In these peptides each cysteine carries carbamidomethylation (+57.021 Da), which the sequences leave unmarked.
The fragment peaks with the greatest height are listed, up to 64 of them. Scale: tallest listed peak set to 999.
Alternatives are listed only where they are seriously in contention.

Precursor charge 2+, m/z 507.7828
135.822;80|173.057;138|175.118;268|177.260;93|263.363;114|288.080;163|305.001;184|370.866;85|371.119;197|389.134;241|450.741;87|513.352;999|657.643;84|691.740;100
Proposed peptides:
* DGDTIPLKR | firm
Molecular formula: C43H75N13O15
Theoretical neutral mass: 1013.5506 Da
Protein: Possible Mce-family lipoprotein LprK (Mce-family lipoprotein Mce1E) (lprK, O07417)
Residues whose order the peaks leave open: D1-G2, P6-K8
Peaks accounted for:
135.822;80 = unassigned|173.057;138 = b2|175.118;268 = y1|177.260;93 = unassigned|263.363;114 = unassigned|288.080;163 = b3|305.001;184 = unassigned|370.866;85 = unassigned|371.119;197 = b4-H2O|389.134;241 = b4|450.741;87 = unassigned|513.352;999 = y4|657.643;84 = unassigned|691.740;100 = unassigned

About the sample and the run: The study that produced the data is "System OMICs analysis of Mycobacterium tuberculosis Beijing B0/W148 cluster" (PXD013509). The origin of the sample is Mycobacterium tuberculosis. The sample: material: cells; medium: Middlebrook 7H9 with OADC; extract: whole-cell lysate, in-gel trypsin digest. The proteins had been digested by trypsin. Instrument | Q Exactive.